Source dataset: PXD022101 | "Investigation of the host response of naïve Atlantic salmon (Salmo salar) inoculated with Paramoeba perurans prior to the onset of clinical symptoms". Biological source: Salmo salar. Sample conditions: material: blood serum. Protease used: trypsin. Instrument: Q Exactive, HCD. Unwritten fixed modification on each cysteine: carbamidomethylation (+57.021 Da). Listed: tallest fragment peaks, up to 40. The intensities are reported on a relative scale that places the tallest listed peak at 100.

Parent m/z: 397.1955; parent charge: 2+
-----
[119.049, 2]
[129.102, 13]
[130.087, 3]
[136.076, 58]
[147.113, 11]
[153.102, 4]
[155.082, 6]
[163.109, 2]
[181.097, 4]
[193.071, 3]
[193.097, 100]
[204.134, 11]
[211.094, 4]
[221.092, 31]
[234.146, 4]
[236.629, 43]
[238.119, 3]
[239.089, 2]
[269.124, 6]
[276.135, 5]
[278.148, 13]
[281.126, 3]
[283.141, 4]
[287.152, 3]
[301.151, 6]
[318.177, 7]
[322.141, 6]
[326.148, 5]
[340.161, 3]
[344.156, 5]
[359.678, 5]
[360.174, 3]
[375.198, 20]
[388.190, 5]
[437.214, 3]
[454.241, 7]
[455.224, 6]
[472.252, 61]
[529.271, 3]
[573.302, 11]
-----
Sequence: GYTPGNGK
How sure: confident
Molecular formula: C34H52N10O12 | Calculated monoisotopic mass: 792.3766 Da | Mass error: -0.2 ppm | Explained intensity: 87% | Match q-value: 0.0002 | Source protein: Beta-2-glycoprotein 1 (LOC106585643, A0A1S3PIP9) | Protein positions: 56-63 | Organism: Salmo salar | Precursor neutral mass: 792.376 Da
Fragment matches: 147.113 is y1 | 204.134 is y2 | 318.177 is y3 | 375.198 is y4 | 472.252 is y5 | 236.629 is y5^2 | 573.302 is y6 | 287.152 is y6^2 | 221.092 is b2 | 322.141 is b3 | 129.102 is y1-H2O | 130.087 is y1-NH3 | 301.151 is y3-NH3 | 455.224 is y5-NH3 | 278.148 is y6-H2O^2 | 359.678 is y7-H2O^2 | 360.174 is y7-NH3^2 | 193.097 is a2 | 388.190 is precursor-H2O^2 | 155.082 is PG internal | 269.124 is PGN internal | 326.148 is PGNG internal | 136.076 is Y immonium